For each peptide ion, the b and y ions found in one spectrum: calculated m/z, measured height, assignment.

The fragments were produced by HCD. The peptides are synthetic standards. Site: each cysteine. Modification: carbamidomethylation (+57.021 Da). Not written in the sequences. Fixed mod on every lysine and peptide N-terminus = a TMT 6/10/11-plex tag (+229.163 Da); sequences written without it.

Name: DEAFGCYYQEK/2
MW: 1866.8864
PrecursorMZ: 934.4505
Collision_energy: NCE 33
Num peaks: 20
345.197 789 b1
376.276 959 y1
474.240 999 b2
505.318 579 y2
545.277 879 b3
633.377 500 y3
692.345 509 b4
749.367 300 b5
796.440 480 y4
909.397 450 b6
959.504 280 y5
1072.461 430 b7
1119.534 170 y6
1176.556 490 y7
1235.524 300 b8
1323.624 270 y8
1363.583 210 b9
1394.661 160 y9
1492.625 150 b10
1523.704 140 y10

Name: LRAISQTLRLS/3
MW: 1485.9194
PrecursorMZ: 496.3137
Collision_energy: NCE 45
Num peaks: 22
106.050 164 y1
219.134 182 y2
250.181 836 b2²⁺
285.700 109 b3²⁺
342.242 200 b4²⁺
343.254 708 b1
359.216 91 y6²⁺
375.235 218 y3
385.758 363 b5²⁺
449.787 999 b6²⁺
488.319 327 y4
499.355 127 b2
500.311 999 b7²⁺
556.853 309 b8²⁺
570.393 145 b3
589.367 636 y5
717.425 472 y6
770.509 91 b5
804.457 690 y7
898.567 127 b6
917.541 164 y8
988.579 182 y9

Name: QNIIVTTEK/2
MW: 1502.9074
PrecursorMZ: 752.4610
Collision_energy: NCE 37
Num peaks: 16
358.229 579 b1
376.276 500 y1
472.272 999 b2
505.318 200 y2
585.356 889 b3
606.366 290 y3
698.440 709 b4
707.414 529 y4
797.508 380 b5
806.482 450 y5
898.556 110 b6
919.566 300 y6
999.604 30 b7
1032.650 70 y7
1128.646 50 b8
1146.693 130 y8

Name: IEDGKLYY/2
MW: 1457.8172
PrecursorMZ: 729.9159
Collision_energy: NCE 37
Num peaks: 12
182.081 40 y1
343.254 330 b1
472.297 310 b2
501.305 320 b5²⁺
557.847 270 b6²⁺
587.324 999 b3
639.379 280 b7²⁺
644.345 120 b4
815.486 80 y4
872.508 699 y5
987.535 190 y6
1116.578 310 y7

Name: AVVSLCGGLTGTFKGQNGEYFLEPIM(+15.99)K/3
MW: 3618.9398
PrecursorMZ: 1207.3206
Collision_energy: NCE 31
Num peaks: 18
301.207 200 b1
376.276 400 y1
400.276 599 b2
499.344 599 b3
586.376 400 b4
699.460 400 b5
733.448 999 y4
859.491 200 b6
862.491 200 y5
925.534 400 b14²⁺
1018.074 200 b16²⁺
1168.128 200 b19²⁺
1187.666 200 b10
1249.659 400 b20²⁺
1323.193 200 b21²⁺
1324.214 200 y19²⁺
1379.736 200 b22²⁺
1444.257 400 b23²⁺